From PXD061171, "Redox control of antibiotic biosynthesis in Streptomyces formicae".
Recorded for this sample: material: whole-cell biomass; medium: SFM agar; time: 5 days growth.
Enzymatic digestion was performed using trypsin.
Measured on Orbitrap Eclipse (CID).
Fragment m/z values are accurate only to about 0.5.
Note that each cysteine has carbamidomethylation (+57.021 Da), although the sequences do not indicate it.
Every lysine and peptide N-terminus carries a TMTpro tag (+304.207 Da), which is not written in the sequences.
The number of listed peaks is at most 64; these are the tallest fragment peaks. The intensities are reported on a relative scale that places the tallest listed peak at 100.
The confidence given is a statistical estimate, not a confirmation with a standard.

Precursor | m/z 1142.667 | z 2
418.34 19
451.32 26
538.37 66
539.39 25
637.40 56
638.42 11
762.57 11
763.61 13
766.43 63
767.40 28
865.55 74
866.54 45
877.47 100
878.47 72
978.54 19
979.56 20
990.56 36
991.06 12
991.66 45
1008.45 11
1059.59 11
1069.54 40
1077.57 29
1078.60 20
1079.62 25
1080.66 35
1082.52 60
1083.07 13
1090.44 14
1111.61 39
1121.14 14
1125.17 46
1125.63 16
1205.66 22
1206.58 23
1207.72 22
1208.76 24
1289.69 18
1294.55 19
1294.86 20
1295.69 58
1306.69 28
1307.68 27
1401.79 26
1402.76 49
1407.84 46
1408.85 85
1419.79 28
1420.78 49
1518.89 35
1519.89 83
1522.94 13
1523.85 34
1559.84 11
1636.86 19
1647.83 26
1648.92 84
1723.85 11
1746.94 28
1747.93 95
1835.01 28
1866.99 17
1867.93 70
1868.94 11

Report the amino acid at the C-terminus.
Lysine (K)

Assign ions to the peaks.
y1 at 451.32 | y2 at 538.37 | y3 at 637.40 | y4 at 766.43 | y5 at 865.55 | y6 at 978.54 | y7 at 1079.62 | y8 at 1207.72 | y9 at 1294.86 | y10 at 1407.84 | y11 at 1522.94 | y15 at 1866.99 | b1 at 418.34 | b5 at 762.57 | b6 at 877.47 | b7 at 990.56 | b8 at 1077.57 | b9 at 1205.66 | b10 at 1306.69 | b11 at 1419.79 | b12 at 1518.89 | b13 at 1647.83 | b14 at 1746.94 | b8-H2O at 1059.59 | b10-NH3 at 1289.69 | b11-H2O at 1401.79 | b11-NH3 at 1402.76 | y2 M+1 at 539.39 | y3 M+1 at 638.42 | y4 M+1 at 767.40 | y5 M+1 at 866.54 | b6 M+1 at 878.47 | b8 M+1 at 1078.60 | b10 M+1 at 1307.68

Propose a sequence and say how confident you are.
IGSSLDLSQTIVEVSK
Reliability: confident, 99%
Runners-up: n/a

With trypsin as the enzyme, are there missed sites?
It has none.

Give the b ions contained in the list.
b1, b5, b6, b7, b8, b9, b10, b11, b12, b13 and b14.